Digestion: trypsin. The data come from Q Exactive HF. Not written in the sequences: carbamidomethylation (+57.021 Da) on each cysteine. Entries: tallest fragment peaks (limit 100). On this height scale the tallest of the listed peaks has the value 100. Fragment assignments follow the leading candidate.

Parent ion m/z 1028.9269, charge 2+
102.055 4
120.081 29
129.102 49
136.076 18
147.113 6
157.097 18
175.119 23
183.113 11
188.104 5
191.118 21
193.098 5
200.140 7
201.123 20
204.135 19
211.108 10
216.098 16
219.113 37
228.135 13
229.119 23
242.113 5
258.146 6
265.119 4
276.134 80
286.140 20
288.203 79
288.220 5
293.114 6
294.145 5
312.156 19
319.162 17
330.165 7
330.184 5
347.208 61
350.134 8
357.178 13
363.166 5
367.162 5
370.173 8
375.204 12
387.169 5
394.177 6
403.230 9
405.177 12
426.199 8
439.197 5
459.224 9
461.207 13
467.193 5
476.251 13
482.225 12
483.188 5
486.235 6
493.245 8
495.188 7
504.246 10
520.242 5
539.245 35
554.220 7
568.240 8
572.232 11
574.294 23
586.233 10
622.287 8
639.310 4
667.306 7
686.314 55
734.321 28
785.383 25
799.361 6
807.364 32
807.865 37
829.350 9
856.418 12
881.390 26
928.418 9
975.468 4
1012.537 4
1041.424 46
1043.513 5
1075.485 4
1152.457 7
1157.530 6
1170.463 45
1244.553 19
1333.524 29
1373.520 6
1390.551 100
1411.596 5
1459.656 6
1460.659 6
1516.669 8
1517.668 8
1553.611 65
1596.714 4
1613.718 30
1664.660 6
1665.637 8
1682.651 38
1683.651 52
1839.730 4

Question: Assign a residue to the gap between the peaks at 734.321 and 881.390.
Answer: It works out to 147.069, which fits phenylalanine (F) (residue mass 147.068).

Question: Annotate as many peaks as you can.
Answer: 1390.551 [y(11)]; 276.134 [b(3)]; 288.203 [y(2)]; 1553.611 [y(12)]; 347.208 [a(4)]; 1683.651 [y(13) iso1]; 129.102 [int GV-CO]; 1041.424 [y(8)]; 1170.463 [y(9)]; 1682.651 [y(13)]; 219.113 [b(2)]; 120.081 [Imm-F]; 1333.524 [y(10)]; 734.321 [y(6)]; 881.390 [y(7)]; 574.294 [y(5)]; 229.119 [int VE]; 175.119 [y(1)]; 191.118 [a(2)]; 286.140 [int GVE]; 201.123 [int VE-CO]; 136.076 [Imm-Y]; 157.097 [int GV]; 228.135 [int AGV]; 476.251 [a(5)]; 357.178 [int AGVE]; 375.204 [b(4)]; 504.246 [b(5)]; 211.108 [int VE-H2O]; 403.230 [y(3)]; 1665.637 [y(13)-NH3]; 350.134 [int EYG]; 667.306 [b(6)]; 1152.457 [y(9)-H2O]; 293.114 [int EY]; 1664.660 [y(13)-H2O]; 486.235 [b(5)-H2O]; 1373.520 [y(11)-NH3]; 639.310 [a(6)]; 265.119 [int EY-CO]; 102.055 [Imm-E]

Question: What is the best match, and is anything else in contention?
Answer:
- FAGVEYGYECFCGNDLR	99%

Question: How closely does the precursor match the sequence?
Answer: Since the calculated m/z is 1028.9300, the error works out to -3.0 ppm.

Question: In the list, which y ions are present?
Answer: y1, y2, y3, y5, y6, y7, y8, y9, y10, y11, y12 and y13.